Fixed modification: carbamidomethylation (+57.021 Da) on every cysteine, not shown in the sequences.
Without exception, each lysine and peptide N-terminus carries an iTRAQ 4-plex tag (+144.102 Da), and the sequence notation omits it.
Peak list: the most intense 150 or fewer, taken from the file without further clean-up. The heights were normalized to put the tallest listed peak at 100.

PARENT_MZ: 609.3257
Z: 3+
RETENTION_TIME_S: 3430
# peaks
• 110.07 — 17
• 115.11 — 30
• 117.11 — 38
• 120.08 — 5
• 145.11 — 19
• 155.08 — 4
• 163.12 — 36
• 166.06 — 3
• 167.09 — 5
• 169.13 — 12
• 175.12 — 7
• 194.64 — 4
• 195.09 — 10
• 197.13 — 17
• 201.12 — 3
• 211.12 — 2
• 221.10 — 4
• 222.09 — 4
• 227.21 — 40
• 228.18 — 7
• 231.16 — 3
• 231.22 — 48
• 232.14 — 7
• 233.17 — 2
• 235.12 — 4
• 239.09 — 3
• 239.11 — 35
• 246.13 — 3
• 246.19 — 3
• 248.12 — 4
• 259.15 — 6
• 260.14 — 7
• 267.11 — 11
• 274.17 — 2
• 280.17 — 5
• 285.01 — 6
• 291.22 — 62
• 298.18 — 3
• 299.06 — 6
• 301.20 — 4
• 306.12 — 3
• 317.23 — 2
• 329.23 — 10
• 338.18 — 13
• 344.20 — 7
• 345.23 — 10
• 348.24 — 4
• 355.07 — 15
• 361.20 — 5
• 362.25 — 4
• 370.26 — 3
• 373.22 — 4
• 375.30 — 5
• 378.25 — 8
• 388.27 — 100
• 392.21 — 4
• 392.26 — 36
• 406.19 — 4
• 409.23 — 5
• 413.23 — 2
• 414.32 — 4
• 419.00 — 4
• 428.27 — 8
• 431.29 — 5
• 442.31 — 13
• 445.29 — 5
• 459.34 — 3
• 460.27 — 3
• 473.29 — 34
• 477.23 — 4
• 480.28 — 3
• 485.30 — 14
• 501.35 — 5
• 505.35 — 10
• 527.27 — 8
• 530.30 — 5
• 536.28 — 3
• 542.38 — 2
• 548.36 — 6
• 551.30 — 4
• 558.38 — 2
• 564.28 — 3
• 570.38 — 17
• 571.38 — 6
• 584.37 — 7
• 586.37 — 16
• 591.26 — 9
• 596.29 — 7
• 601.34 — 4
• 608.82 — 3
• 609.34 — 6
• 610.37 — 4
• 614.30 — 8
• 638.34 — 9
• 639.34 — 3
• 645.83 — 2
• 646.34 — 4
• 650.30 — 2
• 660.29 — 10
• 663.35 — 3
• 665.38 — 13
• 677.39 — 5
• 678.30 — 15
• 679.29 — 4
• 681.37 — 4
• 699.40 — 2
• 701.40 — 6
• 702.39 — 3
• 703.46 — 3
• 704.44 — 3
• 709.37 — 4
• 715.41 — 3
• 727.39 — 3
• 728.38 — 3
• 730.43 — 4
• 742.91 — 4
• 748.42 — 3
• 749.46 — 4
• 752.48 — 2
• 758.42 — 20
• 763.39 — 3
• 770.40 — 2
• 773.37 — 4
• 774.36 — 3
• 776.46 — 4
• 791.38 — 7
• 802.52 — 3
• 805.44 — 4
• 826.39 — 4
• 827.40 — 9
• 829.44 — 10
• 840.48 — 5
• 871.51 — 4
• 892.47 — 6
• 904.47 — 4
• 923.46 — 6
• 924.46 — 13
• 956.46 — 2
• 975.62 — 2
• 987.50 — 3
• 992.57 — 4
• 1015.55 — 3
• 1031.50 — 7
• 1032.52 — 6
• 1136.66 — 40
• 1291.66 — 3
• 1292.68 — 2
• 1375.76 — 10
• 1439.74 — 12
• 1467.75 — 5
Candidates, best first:
1. SIQINGISGM(ox)CITK: highly likely, 90%
Modifications: oxidation on M10
Elemental formula: C71[13C]6H136N20[15N]2O24S2
Theoretical neutral mass: 1824.9681 Da
Error: -7.0 ppm
Share of listed intensity explained: 23%
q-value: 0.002
Taxon: Neisseria gonorrhoeae
Explained peaks:
y1	291.22
y2	392.26
y3	505.35
y4	665.38
y7	956.46
b1	232.14
b2	345.23
b3	473.29
b4	586.37
y5-CH4SO	748.42
y6-CH4SO	805.44
y7-CH4SO	892.47
a2	317.23
a3	445.29
a4	558.38
whole tag	145.11
reporter ion	115.11
reporter ion	117.11
Probable co-eluting peptide: ALLQISEPGMSAAPHR (3+), giving y1 175.12, b2 329.23, y3 409.23, b3 442.31, b4 570.38, y6 638.34

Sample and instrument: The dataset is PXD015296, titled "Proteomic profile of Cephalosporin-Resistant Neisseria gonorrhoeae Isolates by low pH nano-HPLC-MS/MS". Organism(s): Neisseria gonorrhoeae. Sample details: material: cells; medium: GC agar; time: 20 h growth; extract: whole-cell lysate, tryptic peptides; itraq channels: reference strain ATCC 49226 (114) and three cephalosporin-resistant clinical isolates (115, 116, 117). Peptides were produced with trypsin as the protease. Spectrometer: Q Exactive.